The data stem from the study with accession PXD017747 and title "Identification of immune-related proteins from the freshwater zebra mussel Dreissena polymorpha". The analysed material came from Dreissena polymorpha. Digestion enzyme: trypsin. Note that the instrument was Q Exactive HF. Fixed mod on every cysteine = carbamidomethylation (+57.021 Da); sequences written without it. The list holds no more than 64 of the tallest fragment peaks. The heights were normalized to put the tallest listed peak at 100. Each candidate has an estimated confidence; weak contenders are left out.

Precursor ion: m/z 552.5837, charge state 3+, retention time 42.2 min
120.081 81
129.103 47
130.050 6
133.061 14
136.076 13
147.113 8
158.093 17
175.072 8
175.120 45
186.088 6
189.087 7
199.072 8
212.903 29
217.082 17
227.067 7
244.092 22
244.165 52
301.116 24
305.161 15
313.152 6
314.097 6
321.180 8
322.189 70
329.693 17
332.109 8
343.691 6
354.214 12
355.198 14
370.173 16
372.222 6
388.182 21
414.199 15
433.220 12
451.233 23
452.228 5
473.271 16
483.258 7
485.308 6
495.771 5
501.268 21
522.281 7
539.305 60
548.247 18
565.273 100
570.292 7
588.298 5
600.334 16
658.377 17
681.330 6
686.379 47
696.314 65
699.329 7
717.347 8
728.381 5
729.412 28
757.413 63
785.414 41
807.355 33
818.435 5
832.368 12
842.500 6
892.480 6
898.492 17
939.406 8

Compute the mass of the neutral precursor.
Neutral mass: 1654.729 Da; formula: (m/z − 1.00728) × 3.

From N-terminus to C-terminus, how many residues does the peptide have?
It has 14 residues.

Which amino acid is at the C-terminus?
R, that is, arginine.

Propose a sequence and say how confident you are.
DSKGISEDQMNEFR
Match confidence: very high, 99%
Not ruled out: none close

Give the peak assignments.
120.081 F immonium | 158.093 y1-NH3 | 175.072 a2 | 175.120 y1 | 189.087 internal-SE-CO | 199.072 internal-SE-H2O | 217.082 internal-SE | 244.092 internal-DQ | 305.161 y2-NH3 | 313.152 b3-H2O | 314.097 internal-SED-H2O | 322.189 y2 | 332.109 internal-SED | 370.173 b4-H2O | 388.182 b4 | 433.220 y3-H2O | 451.233 y3 | 473.271 a5 | 483.258 b5-H2O | 501.268 b5 | 548.247 y4-NH3 | 565.273 y4 | 570.292 b6-H2O | 588.298 b6 | 696.314 y5 | 699.329 b7-H2O | 717.347 b7 | 807.355 y6-NH3 | 832.368 b8 | 939.406 y7

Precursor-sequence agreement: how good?
Since the calculated m/z is 552.5825, the error works out to +2.2 ppm.